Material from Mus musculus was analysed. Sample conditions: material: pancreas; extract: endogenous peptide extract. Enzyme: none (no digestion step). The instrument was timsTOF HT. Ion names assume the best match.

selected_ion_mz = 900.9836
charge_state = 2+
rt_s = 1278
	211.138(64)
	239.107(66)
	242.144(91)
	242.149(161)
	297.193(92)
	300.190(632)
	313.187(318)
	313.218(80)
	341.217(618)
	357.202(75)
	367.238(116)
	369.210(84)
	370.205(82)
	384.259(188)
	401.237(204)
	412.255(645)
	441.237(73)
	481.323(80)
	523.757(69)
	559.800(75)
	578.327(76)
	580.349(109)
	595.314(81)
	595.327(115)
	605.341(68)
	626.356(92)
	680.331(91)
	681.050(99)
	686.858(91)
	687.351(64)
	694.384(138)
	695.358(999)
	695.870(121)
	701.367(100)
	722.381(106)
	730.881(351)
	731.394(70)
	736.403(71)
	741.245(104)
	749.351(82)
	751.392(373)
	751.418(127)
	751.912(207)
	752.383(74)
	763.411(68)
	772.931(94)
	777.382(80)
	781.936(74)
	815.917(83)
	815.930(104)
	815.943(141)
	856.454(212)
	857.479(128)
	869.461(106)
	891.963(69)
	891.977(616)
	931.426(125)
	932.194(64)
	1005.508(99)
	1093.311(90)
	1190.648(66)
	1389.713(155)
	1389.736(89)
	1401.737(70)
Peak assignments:
y3	300.190
y4	401.237
y6	595.314
y7	694.384
y10	1005.508
y14	1389.713
y14^2	695.358
y15^2	730.881
y17^2	815.930
b3	242.149
b4	341.217
b5	412.255
b16^2	751.392
b18^2	856.454
y8-H2O	763.411
a5	384.259
precursor-H2O^2	891.977
VAPT internal	369.210
ID: AVAVAPTSVHSSVGHTPIA (prob. 99%)
Modified residues: none
Calculated mass: 1799.9530 Da
Measured neutral mass: 1799.953 Da
Order not fixed by the main ion series: A1-V2, P6-V9, H10-S12, G14-H15, P17-I18